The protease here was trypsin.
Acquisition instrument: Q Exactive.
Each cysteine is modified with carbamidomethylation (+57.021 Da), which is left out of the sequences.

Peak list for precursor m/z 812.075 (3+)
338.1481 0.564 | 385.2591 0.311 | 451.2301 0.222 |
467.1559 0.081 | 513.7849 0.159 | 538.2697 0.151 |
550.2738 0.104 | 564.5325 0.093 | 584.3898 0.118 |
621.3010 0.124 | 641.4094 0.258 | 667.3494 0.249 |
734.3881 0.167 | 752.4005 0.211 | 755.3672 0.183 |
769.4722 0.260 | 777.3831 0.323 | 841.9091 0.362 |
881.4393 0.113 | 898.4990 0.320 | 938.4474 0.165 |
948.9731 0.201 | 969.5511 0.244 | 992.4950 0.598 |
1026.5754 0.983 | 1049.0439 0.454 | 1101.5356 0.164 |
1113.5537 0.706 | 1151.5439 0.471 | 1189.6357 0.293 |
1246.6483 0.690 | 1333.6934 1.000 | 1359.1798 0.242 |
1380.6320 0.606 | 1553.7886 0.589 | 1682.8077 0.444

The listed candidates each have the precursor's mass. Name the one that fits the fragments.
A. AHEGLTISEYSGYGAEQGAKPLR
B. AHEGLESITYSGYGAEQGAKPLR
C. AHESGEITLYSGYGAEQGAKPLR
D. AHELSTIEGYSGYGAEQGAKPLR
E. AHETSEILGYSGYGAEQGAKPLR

The answer is D, AHELSTIEGYSGYGAEQGAKPLR.

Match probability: 0.99
Fragment matches: b3 at 338.1481; y3 at 385.2591; b4 at 451.2301; y10 2+ at 513.7849; b5 at 538.2697; y5 at 584.3898; b6-H2O at 621.3010; y6 at 641.4094; y13 2+ at 667.3494; b7-H2O at 734.3881; b7 at 752.4005; y7 at 769.4722; y15 2+ at 777.3831; y16 2+ at 841.9091; b8 at 881.4393; y8 at 898.4990; b9 at 938.4474; y18 2+ at 948.9731; y9 at 969.5511; y19 2+ at 992.4950; y10 at 1026.5754; y20 2+ at 1049.0439; b10 at 1101.5356; y21 2+ at 1113.5537; y11 at 1189.6357; y12 at 1246.6483; y13 at 1333.6934; y15 at 1553.7886; y16 at 1682.8077